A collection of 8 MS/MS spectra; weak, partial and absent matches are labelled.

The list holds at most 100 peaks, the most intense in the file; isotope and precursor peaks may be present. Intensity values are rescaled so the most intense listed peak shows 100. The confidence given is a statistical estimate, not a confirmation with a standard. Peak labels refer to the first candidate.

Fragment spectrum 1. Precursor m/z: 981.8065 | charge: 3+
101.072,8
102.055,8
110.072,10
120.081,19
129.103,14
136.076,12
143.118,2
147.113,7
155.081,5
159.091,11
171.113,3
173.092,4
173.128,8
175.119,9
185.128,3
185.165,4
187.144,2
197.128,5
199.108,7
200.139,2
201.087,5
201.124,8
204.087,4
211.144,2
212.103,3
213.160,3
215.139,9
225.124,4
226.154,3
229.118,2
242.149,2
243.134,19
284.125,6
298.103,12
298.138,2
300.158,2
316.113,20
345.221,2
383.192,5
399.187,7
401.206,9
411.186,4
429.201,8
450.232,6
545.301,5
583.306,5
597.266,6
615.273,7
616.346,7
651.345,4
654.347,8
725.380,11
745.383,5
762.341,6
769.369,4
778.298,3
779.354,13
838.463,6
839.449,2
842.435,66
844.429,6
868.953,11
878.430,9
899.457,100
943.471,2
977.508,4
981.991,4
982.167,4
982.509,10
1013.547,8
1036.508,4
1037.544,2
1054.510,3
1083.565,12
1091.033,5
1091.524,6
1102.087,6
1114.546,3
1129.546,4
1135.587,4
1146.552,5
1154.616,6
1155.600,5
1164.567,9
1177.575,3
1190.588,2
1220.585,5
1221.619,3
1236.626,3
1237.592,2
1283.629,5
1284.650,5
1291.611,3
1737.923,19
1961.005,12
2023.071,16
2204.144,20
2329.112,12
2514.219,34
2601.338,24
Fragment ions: 102.055 = a1 | 120.081 = Imm-F | 143.118 = int(IG-CO) | 155.081 = int(GP) | 159.091 = Imm-W | 171.113 = int(IG) | 173.092 = a2 | 175.119 = y1 | 185.128 = int(AI) | 201.087 = b2 | 201.124 = int(DI-CO) | 215.139 = int(IE-CO) | 225.124 = int(IE-H2O) | 226.154 = int(PK) | 229.118 = int(DI) | 242.149 = int(AIG) | 243.134 = int(IE) | 284.125 = int(GPE) | 298.103 = b3-H2O | 298.138 = int(PEA) | 300.158 = y6-NH3++ | 316.113 = b3 | 345.221 = y3 | 411.186 = b4-H2O | 429.201 = b4 | 450.232 = y9++ | 545.301 = y5 | 583.306 = int(PKDIE) | 597.266 = b5-H2O | 615.273 = b5 | 616.346 = y6 | 654.347 = int(PKDIEA) | 745.383 = y7 | 762.341 = b6 | 842.435 = y8 | 868.953 = y17++ | 899.457 = y9 | 1083.565 = y11 | 1091.033 = y21++ | 1154.616 = y12 | 1164.567 = y22++ | 2514.219 = y23
Likeliest peptide: EADIWFDDVDPKDIEAAIGPEAAEVAR selected as M+1
P(correct): 0.99
Calculated monoisotopic mass: 2941.3981 Da
Protein: RNA exonuclease 4 (REXO4, A0A8V1AHV0)
Organism: Gallus gallus

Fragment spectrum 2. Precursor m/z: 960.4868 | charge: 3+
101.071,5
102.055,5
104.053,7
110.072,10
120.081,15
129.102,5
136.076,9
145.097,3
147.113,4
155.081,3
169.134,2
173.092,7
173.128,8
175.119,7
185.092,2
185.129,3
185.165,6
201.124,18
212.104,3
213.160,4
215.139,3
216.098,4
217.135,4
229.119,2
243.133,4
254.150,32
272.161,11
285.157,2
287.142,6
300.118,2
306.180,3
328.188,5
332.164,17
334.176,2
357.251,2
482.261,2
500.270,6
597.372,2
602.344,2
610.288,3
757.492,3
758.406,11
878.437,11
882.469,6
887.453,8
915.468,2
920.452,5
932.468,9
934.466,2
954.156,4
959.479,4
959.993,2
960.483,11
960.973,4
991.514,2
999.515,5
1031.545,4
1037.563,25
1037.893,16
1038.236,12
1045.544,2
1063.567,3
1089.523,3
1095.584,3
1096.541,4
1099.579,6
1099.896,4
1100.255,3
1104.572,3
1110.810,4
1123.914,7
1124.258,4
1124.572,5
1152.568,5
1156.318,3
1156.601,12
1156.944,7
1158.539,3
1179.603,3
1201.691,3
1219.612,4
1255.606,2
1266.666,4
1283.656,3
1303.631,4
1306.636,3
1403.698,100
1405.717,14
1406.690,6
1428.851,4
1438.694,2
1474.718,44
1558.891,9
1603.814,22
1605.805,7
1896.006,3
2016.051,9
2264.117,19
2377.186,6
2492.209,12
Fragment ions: 110.072 = Imm-H | 120.081 = Imm-F | 129.102 = y1-H2O | 145.097 = a2 | 147.113 = y1 | 155.081 = b2-H2O | 173.092 = b2 | 173.128 = int(TV-CO) | 185.092 = int(PS) | 185.165 = int(VL-CO) | 201.124 = int(TV) | 213.160 = int(VL) | 215.139 = int(LT) | 229.119 = int(LD) | 254.150 = b3-H2O | 272.161 = b3 | 300.118 = int(PSD) | 328.188 = int(VLD) | 482.261 = b5-H2O | 500.270 = b5 | 597.372 = y5 | 954.156 = parent-NH3+++ | 1089.523 = y19++ | 1104.572 = y9 | 1158.539 = b11-NH3 | 1219.612 = y10 | 1303.631 = y23++ | 1306.636 = y11 | 1403.698 = y12 | 1474.718 = b14 | 1603.814 = y14
Likeliest peptide: ATVLDLSC(+57.02)N(+0.98)SLVSLPSDFC(+57.02)SLTHLVK selected as M+2
P(correct): 0.85
Other possibilities: ATVLDLSC(+57.02)NSLVSLPSDFC(+57.02)SLTHLVK selected as M+3 0.05
A deamidated peptide is hard to tell from a heavier isotope of the unmodified one.
Calculated monoisotopic mass: 2876.4300 Da
Protein: Leucine-rich repeat-containing protein 59 (LRRC59, Q5F334)
Organism: Gallus gallus

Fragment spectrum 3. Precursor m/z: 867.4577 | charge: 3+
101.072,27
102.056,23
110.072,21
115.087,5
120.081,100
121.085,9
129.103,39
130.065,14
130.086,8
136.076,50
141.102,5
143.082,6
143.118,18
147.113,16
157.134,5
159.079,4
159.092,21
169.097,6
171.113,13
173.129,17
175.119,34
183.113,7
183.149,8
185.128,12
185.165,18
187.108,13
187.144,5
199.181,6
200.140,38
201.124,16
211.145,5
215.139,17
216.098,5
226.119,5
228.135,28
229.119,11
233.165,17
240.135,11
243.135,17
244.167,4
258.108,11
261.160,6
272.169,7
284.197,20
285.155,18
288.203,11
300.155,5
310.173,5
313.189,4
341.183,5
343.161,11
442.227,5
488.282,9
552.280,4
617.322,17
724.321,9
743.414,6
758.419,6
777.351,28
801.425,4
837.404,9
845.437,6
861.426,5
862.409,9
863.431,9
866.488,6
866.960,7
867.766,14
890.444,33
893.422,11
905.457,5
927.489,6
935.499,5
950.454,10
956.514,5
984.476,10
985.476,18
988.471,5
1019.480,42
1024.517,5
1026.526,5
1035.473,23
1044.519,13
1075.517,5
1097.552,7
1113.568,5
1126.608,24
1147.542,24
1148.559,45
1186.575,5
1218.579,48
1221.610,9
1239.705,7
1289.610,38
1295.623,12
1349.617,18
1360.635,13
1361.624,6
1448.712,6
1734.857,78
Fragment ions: 101.072 = Imm-Q | 102.056 = Imm-E | 159.092 = Imm-W | 169.097 = b2-H2O | 175.119 = y1 | 187.108 = b2 | 285.155 = int(LGN) | 288.203 = y2 | 300.155 = y5-H2O++ | 442.227 = int(AQEL) | 488.282 = y4 | 617.322 = y5 | 743.414 = b6 | 777.351 = y6 | 890.444 = y7 | 1019.480 = y8 | 1126.608 = b10 | 1147.542 = y9 | 1218.579 = y10 | 1239.705 = b11 | 1289.610 = y11 | 1360.635 = y12
Likeliest peptide: SVKLEWVLGNIAAAQELC(+57.02)EEALR selected as M+1
P(correct): 0.99
Calculated monoisotopic mass: 2598.3476 Da
Protein: Pre-mRNA-processing factor 6 (PRPF6, A0A8V0ZIL6)
Organism: Gallus gallus

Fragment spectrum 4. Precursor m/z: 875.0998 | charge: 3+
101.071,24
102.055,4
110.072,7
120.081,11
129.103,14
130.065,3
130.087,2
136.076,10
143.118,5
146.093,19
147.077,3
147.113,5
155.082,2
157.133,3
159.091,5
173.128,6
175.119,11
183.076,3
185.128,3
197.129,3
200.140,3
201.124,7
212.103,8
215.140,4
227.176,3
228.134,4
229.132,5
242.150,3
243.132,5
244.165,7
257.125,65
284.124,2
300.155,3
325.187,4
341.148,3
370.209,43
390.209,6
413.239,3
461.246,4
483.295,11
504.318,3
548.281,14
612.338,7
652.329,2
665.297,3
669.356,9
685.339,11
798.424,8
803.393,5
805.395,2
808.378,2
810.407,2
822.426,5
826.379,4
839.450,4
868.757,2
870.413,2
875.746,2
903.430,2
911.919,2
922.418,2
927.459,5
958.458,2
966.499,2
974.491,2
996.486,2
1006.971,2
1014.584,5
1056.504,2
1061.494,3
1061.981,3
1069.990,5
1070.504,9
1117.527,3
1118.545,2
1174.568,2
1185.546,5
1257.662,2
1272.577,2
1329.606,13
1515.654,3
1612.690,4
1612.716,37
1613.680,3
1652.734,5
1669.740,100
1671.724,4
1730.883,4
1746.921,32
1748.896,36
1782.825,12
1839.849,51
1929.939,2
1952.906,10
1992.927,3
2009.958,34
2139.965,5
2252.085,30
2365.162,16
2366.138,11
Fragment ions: nothing assigned
Likeliest peptide: not identified

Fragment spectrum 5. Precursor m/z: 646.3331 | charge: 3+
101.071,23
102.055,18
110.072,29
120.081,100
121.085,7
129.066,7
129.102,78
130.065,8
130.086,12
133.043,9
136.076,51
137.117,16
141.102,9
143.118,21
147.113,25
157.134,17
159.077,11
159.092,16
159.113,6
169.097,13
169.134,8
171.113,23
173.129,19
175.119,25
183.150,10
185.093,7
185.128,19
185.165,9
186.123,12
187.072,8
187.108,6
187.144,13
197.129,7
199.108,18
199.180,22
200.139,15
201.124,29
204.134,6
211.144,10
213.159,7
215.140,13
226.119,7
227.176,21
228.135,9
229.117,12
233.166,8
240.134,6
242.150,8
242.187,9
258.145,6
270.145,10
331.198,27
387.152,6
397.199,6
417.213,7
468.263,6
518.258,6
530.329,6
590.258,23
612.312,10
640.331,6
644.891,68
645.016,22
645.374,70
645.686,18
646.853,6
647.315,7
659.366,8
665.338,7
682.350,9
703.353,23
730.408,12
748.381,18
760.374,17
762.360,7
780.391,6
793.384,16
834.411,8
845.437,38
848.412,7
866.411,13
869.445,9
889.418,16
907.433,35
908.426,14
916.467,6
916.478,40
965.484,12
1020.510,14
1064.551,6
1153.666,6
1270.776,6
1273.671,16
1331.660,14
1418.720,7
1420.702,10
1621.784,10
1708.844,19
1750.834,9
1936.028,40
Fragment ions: 101.071 = Imm-Q | 102.055 = Imm-E | 120.081 = Imm-F | 121.085 = Imm-F isotope | 129.102 = y1-H2O | 130.086 = y1-NH3 | 147.113 = y1 | 171.113 = a2 | 199.108 = b2 | 242.150 = a3 | 270.145 = b3 | 331.198 = y3 | 387.152 = int(ADAE) | 417.213 = b4 | 518.258 = b5 | 530.329 = y5 | 612.312 = y17+++ | 640.331 = parent-NH3+++ | 659.366 = y6 | 665.338 = b6 | 730.408 = y7 | 793.384 = b7 | 845.437 = y8 | 869.445 = y16++ | 889.418 = b8-H2O | 907.433 = b8 | 916.478 = y9 | 1020.510 = b9 | 1418.720 = y13
Likeliest peptide: TPAFTFQNLADAEAKPSK selected as M+1
P(correct): 0.99
Calculated monoisotopic mass: 1934.9738 Da
Protein: E3 SUMO-protein ligase RanBP2 (LOC776067, A0A8V0YKW9)
Organism: Gallus gallus

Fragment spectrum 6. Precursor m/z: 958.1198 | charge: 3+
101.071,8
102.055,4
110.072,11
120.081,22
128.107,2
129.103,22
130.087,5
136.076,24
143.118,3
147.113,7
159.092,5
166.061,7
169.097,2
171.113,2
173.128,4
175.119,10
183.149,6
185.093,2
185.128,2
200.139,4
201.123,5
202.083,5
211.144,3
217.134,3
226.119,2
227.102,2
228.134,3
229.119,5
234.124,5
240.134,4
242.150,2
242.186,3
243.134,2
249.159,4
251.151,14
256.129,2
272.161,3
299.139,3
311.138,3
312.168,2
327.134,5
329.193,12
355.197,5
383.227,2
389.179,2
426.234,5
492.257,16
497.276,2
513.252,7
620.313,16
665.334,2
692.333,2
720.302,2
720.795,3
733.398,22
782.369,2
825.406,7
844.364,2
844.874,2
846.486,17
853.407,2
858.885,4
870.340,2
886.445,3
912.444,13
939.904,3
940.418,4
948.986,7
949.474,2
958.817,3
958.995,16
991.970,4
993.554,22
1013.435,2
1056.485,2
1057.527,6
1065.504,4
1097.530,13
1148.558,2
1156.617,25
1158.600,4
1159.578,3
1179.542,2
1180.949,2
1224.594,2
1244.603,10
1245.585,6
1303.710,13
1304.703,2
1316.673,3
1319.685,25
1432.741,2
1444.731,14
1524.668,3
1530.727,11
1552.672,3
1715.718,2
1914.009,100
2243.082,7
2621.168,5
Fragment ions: 101.071 = Imm-Q | 102.055 = Imm-E | 110.072 = Imm-H | 120.081 = Imm-F | 136.076 = Imm-Y | 175.119 = y1 | 251.151 = b2 | 312.168 = y3-NH3 | 329.193 = y3 | 389.179 = int(QYP) | 492.257 = y4 | 497.276 = y8++ | 620.313 = y5 | 720.302 = b11++ | 733.398 = y6 | 846.486 = y7 | 870.340 = b7 | 939.904 = b14++ | 993.554 = y8 | 1013.435 = b15++ | 1057.527 = y16-NH3++ | 1156.617 = y9 | 1319.685 = y10 | 1432.741 = y11 | 1524.668 = a12 | 1552.672 = b12 | 1715.718 = b13 | 2621.168 = y20
Likeliest peptide: IHC(+57.02)DTNEKDYYLYYFLLQYPGR selected as M+1
P(correct): 0.99
Calculated monoisotopic mass: 2870.3374 Da
Protein: ATP-dependent RNA helicase (DDX24, A0A8V0Z289)
Organism: Gallus gallus

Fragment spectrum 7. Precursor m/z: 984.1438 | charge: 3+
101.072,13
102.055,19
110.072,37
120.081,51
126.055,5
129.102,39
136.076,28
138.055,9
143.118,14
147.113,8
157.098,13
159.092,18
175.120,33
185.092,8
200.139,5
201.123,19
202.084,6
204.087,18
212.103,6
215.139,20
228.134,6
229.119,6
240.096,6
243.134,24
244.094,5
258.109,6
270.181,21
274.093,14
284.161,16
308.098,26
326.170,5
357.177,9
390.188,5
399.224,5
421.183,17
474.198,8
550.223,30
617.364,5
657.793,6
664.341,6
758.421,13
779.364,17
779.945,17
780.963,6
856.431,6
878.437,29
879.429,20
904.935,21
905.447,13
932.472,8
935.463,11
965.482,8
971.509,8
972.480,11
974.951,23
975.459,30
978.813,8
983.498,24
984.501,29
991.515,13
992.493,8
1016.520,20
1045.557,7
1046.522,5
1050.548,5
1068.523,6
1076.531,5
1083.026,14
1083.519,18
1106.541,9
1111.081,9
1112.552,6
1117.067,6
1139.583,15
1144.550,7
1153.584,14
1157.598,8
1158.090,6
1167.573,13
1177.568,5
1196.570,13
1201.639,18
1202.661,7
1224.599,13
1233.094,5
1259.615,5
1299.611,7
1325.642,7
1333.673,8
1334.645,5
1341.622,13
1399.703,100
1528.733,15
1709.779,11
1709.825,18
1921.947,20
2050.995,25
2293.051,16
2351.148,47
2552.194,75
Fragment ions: 102.055 = Imm-E | 120.081 = Imm-F | 129.102 = a2 | 157.098 = b2 | 159.092 = Imm-W | 175.120 = y1 | 270.181 = b3 | 357.177 = int(NEI) | 399.224 = b4 | 474.198 = int(DMNL) | 617.364 = y5 | 904.935 = y15++ | 1083.026 = y18++ | 1083.519 = y18++ isotope | 1167.573 = y19-NH3++ | 1201.639 = y10-NH3 | 1224.599 = b11-NH3 | 1233.094 = y20++ | 1333.673 = y11 | 1709.825 = y14 | 1921.947 = y16 | 2050.995 = y17 | 2351.148 = y19 | 2552.194 = y21
Likeliest peptide: GVIESNWNEIVDNFDDMNLKESLLR
P(correct): 0.99
Calculated monoisotopic mass: 2949.4178 Da
Protein: Eukaryotic initiation factor 4A-II (EIF4A2, Q8JFP1)
Organism: Gallus gallus

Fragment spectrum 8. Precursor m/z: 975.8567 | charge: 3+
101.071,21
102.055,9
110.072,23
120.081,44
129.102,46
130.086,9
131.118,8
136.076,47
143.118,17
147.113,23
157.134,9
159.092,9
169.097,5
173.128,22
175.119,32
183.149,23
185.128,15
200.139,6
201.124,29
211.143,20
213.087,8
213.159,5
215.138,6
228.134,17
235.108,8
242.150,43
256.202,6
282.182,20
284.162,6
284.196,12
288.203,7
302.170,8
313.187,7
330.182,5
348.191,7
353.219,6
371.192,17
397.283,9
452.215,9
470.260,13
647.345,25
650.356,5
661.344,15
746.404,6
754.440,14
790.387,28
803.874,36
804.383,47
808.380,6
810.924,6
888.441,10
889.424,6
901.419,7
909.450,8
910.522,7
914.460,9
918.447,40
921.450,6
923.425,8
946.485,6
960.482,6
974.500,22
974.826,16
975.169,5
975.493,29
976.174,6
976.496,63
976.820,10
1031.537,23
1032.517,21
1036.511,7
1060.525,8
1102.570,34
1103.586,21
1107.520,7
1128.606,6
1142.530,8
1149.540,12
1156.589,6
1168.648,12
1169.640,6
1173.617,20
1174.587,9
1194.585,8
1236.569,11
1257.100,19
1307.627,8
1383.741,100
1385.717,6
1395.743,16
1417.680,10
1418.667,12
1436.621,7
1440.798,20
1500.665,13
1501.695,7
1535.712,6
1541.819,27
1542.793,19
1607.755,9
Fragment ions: 101.071 = Imm-Q | 102.055 = Imm-E | 136.076 = Imm-Y | 175.119 = y1 | 242.150 = b2 | 282.182 = int(PLA) | 284.196 = int(VIA) | 288.203 = y2 | 313.187 = int(ALQ) | 353.219 = int(PLAA) | 371.192 = b3 | 470.260 = b4 | 650.356 = b12++ | 661.344 = y5 | 790.387 = y6 | 901.419 = y7-NH3 | 918.447 = y7 | 1031.537 = y8 | 1102.570 = y9 | 1156.589 = y10-NH3 | 1383.741 = y12 | 1395.743 = b13-NH3 | 1541.819 = b14
Likeliest peptide: LQEVIAGKAPEYLEPLAALQENMQIR selected as M+1
P(correct): 0.99
Calculated monoisotopic mass: 2923.5477 Da
Protein: Breast cancer metastasis-suppressor 1-like protein (BRMS1L, Q5ZLL9)
Organism: Gallus gallus

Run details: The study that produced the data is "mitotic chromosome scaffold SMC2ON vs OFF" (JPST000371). Sample organism: Gallus gallus. The sample was digested using trypsin. The mass spectrometer used for acquisition was LTQ Orbitrap Velos.